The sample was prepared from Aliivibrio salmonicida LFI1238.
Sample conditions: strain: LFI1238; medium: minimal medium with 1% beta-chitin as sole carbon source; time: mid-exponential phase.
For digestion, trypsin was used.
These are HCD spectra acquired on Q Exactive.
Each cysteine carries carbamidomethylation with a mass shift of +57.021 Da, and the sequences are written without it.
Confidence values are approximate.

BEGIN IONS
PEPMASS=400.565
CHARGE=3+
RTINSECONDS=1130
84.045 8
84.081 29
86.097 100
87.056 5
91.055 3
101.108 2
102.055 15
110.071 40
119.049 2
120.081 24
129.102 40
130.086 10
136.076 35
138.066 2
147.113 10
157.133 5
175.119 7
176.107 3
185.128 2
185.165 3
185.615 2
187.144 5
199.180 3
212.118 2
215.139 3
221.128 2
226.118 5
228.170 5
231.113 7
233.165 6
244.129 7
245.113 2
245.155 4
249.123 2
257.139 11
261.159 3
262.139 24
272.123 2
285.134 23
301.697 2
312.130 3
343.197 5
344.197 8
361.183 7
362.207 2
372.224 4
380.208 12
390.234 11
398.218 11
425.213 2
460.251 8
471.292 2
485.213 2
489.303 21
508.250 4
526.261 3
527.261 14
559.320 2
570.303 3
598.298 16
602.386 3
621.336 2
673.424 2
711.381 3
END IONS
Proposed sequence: HFIEAIVKDK (prob. 99%)
Formula: C56H90N14O15; Backbone bonds with an ion: 8 of 9; Protein's organism: Aliivibrio salmonicida; Order not fixed by the main ion series: H1-F2
Marked peaks:
mz,ion
147.113,y1
262.139,y2
390.234,y3
489.303,y4
245.155,y4(2+)
602.386,y5
301.697,y5(2+)
673.424,y6
285.134,b2
398.218,b3
527.261,b4
598.298,b5
711.381,b6
129.102,y1-H2O
130.086,y1-NH3
244.129,y2-H2O
245.113,y2-NH3
372.224,y3-H2O
471.292,y4-H2O
380.208,b3-H2O
257.139,a2
570.303,a5
157.133,internal-AI-CO
185.128,internal-AI
228.170,internal-VK
233.165,internal-FI-CO
261.159,internal-FI
343.197,internal-VKD
84.045,immonium E-H2O
84.081,immonium K-NH3
86.097,immonium L/I
101.108,immonium K
102.055,immonium E
110.071,immonium H
120.081,immonium F